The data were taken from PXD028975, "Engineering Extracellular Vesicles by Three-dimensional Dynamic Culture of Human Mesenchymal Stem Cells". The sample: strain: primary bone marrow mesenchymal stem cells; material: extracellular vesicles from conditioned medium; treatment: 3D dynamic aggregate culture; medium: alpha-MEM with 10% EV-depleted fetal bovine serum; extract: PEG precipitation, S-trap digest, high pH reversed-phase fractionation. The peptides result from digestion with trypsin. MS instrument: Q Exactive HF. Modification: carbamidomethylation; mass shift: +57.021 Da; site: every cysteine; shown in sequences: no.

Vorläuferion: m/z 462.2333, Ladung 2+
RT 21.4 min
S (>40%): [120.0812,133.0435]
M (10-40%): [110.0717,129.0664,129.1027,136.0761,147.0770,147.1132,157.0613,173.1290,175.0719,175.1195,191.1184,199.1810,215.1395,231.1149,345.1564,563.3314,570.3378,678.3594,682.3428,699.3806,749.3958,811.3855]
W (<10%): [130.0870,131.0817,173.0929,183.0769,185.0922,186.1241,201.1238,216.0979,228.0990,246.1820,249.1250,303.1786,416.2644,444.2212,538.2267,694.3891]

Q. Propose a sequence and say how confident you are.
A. SSADFLQR
P(correct): 0.99

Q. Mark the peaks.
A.
120.08 imm F
749.40 y6
678.36 y5
563.33 y4
147.08 a2
175.12 y1
175.07 b2
157.06 b2-H2O
416.26 y3
228.10 b3-H2O
303.18 y2